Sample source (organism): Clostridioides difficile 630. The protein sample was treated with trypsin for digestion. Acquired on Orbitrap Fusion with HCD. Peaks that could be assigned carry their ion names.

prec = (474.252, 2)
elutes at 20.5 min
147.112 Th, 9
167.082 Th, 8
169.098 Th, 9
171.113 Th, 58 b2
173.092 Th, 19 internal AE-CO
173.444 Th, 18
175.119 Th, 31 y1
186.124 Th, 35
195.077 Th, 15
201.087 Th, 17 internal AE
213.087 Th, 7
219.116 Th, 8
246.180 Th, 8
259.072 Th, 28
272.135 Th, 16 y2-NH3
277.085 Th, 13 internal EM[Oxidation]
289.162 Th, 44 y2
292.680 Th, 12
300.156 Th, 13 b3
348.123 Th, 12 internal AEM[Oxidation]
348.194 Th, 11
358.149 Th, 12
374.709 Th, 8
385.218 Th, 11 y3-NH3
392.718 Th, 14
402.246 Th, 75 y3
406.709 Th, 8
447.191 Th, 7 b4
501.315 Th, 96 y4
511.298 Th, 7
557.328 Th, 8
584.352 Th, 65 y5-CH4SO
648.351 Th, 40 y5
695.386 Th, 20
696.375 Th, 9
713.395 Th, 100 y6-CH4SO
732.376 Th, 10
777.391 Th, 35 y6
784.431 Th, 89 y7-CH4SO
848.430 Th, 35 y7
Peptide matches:
- VAEM[Oxidation]VLNR - 99%
Elemental formula: C39H70N12O13S | Theoretical neutral mass: 946.4906 Da | Bond coverage: 7 of 7 | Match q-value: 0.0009 | Source protein: Transcription termination factor Rho (rho, Q180Y6) | Location: 352-359 | Protein's organism: Clostridioides difficile | Order not shown by the fragments: none